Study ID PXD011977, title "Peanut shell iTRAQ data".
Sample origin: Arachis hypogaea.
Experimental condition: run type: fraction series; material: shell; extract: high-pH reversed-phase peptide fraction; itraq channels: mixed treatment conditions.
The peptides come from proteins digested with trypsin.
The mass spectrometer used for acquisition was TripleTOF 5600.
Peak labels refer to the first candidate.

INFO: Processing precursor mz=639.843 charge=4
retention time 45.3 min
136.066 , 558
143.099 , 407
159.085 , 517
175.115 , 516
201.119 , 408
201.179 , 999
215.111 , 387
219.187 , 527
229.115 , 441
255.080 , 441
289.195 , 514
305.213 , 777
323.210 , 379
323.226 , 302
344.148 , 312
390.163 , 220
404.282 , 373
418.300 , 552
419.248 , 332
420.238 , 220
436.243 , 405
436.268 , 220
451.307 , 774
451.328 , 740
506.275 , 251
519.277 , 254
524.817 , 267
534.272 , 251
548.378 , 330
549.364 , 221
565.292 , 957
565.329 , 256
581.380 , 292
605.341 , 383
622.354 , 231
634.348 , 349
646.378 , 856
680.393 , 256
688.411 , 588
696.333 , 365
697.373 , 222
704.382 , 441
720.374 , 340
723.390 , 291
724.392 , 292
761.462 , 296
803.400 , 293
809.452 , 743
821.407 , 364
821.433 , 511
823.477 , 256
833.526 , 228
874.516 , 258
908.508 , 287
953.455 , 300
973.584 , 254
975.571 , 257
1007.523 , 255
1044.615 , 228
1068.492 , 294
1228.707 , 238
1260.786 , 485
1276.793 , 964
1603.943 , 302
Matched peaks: y6²⁺ at 524.817, y8 at 1260.786, y9²⁺ at 688.411, b2 at 565.292, b3 at 696.333, cleaved tag at 305.213
Interpretation: (itraq8)-MEMQEDIDVLVDLNRK(itraq8)
Assignment confidence: probable, 90%
Other possibilities: none in contention
Molecular formula: C95[13C]14H186N28[15N]2O35S2; Matched intensity: 13%; Backbone bonds with an ion: 5 of 15; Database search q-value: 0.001; Stretches of unproven order: M1-E2, Q4-I7, V9-L10, V11-K16